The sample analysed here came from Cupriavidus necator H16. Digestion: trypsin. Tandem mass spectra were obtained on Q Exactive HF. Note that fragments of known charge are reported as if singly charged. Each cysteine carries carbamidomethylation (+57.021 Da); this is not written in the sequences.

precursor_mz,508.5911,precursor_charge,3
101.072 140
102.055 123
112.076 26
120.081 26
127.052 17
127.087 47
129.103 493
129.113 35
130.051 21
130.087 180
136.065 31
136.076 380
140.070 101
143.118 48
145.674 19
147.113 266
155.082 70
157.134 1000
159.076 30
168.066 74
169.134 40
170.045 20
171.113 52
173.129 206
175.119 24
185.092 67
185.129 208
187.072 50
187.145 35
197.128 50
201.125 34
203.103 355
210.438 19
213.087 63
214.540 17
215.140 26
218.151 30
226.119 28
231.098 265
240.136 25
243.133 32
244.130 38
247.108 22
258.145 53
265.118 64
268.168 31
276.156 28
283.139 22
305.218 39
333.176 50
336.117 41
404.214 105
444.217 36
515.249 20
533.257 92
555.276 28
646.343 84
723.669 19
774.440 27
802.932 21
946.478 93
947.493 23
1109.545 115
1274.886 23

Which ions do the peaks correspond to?
ion	m/z
y(1)	147.113
y(2)	276.156
y(3)	333.176
y(4)	404.214
y(5)	533.257
y(6)	646.343
y(7)	774.440
y(9)	946.478
y(10)	1109.545
y(10)++	555.276
b(2)	185.129
y(1)-H2O	129.103
y(1)-NH3	130.087
y(2)-H2O	258.145
y(5)-H2O	515.249
b(3)-H2O	268.168
a(2)	157.134
int GE-CO	159.076
int GE	187.072
int LT-CO	187.145
int LT-H2O	197.128
int TE-CO	203.103
int TE-H2O	213.087
int LT	215.140
int TE	231.098
int LE	243.133
int DK	244.130
int YGD	336.117
imm. E	102.055
imm. Y	136.076

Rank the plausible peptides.
ALTEYGDKLEAGEK - very high, 99%

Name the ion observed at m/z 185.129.
The peak at m/z 185.129 is b(2): the first 2 residues (AL), charge 1+.

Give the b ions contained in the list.
b2.

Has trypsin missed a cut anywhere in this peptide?
The chain stayed uncut after K8, which makes 1.